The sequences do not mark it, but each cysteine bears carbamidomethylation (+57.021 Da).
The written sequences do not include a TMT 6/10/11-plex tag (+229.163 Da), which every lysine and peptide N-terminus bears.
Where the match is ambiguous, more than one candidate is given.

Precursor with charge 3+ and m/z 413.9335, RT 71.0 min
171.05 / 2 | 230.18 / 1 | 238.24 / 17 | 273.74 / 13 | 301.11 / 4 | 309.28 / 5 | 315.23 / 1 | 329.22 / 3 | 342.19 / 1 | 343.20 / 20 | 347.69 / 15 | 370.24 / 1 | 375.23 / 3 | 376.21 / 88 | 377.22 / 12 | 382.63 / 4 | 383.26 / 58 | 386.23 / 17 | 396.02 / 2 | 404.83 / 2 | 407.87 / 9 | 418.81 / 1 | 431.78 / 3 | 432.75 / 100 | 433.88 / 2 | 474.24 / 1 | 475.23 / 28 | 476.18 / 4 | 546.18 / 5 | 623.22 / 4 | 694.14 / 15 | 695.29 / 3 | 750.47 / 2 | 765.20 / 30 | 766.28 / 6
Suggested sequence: FVFAAVK - 0.99
PTMs: only the fixed ones | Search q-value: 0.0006 | Observed mass: 1238.779 Da | Residues whose order the peaks leave open: F1-V2
Annotation: 376.21 (y1), 475.23 (y2), 238.24 (y2(2+)), 546.18 (y3), 273.74 (y3(2+)), 309.28 (y4(2+)), 382.63 (y5(2+)), 623.22 (b3), 694.14 (b4), 347.69 (b4(2+)), 765.20 (b5), 383.26 (b5(2+)), 432.75 (b6(2+) or y6(2+)), 407.87 (precursor-18(3+)), 695.29 (b4 iso1), 766.28 (b5 iso1)

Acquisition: Organism of origin: Mus musculus. Digestion protease: trypsin. Fragment ions were generated by CID. Fragments were measured at unit resolution, so match them within 0.5 m/z.